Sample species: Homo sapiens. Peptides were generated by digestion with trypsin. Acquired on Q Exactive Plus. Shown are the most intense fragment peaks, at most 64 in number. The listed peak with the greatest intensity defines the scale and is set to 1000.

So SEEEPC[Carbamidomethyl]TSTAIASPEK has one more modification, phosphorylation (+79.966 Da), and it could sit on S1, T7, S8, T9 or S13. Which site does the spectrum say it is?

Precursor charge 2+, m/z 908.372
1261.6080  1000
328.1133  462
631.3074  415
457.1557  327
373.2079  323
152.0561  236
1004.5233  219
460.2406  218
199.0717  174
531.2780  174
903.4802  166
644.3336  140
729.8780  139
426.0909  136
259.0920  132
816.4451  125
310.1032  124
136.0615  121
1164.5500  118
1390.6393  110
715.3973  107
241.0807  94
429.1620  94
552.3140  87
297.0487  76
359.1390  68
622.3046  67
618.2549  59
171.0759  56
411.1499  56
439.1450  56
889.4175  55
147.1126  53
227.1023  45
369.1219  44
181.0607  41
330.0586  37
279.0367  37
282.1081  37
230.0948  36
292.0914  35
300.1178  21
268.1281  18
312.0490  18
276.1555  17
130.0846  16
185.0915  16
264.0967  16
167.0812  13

Site assignment: S1 (S[Phospho]EEEPC[Carbamidomethyl]TSTAIASPEK). Agreement with y12++ at 631.3074, y10 at 1004.5233 and y12 at 1261.6080 is found for S1 but not for T7. S1 fits y12++ at 631.3074, y10 at 1004.5233 and y12 at 1261.6080; the alternative, S8, fails to. With the modification on S1 there is a fit to y12++ at 631.3074, y10 at 1004.5233 and y12 at 1261.6080; with it on T9 there is not.

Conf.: high
Annotated peaks: 147.11 -> y1; 276.16 -> y2; 373.21 -> y3; 460.24 -> y4; 531.28 -> y5; 715.40 -> y7; 816.45 -> y8; 903.48 -> y9; 1004.52 -> y10; 1164.55 -> y11; 1261.61 -> y12; 631.31 -> y12++; 1390.64 -> y13; 297.05 -> b2; 426.09 -> b3; 130.08 -> y1-NH3; 622.30 -> y12-H2O++; 199.07 -> b2-H3PO4; 279.04 -> b2-H2O; 328.11 -> b3-H3PO4; 457.16 -> b4-H3PO4; 167.08 -> internal-SP-H2O; 185.09 -> internal-SP; 227.10 -> internal-EP; 241.08 -> internal-EE-H2O; 259.09 -> internal-EE; 359.14 -> internal-PC[Carbamidomethyl]T; 618.25 -> internal-PC[Carbamidomethyl]TSTA